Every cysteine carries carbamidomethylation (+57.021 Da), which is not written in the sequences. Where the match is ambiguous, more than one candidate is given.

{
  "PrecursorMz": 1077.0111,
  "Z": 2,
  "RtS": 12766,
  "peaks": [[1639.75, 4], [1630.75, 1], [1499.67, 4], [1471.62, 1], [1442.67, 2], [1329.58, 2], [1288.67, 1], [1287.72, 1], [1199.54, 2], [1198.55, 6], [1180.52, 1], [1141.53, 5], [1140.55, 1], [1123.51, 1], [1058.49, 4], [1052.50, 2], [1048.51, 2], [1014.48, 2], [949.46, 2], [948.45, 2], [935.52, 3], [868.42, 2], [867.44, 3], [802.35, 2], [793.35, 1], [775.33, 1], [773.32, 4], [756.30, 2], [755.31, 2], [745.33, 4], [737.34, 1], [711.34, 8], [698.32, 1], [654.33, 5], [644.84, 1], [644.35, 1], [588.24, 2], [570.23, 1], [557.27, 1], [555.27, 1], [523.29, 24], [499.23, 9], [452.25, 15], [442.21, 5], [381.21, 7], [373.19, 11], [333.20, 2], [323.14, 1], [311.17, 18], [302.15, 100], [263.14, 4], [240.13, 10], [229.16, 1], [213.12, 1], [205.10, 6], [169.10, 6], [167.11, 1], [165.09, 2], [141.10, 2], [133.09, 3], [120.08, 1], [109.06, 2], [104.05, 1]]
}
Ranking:
1. (ac)-AVPAAAMGPSALGQSGPGSMAPW, probability 99%
Theoretical neutral mass: 2152.0081 Da | Precursor mass error: -0.2 ppm | Share of listed intensity explained: 73% | Bonds covered: 11 of 22 | Species: Homo sapiens | Measured neutral mass: 2152.008 Da | Residues whose order the peaks leave open: A1-V2, P3-A4, P9-S15, P17-M20
Identified fragments: 104.05: imm. M; 141.10: int(PA-CO); 169.10: int(PA); 205.10: y1; 213.12: b2; 240.13: int(PAA); 302.15: y2; 311.17: int(PAAA); 373.19: y3; 381.21: b4; 442.21: int(PAAAM); 452.25: b5; 499.23: int(PAAAMG); 523.29: b6; 654.33: b7; 711.34: b8; 745.33: y7; 802.35: y8; 948.45: b11-H2O; 949.46: b11-H2O 13C; 1442.67: y15

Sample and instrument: Sample source (organism): Homo sapiens. The fragments were produced by HCD.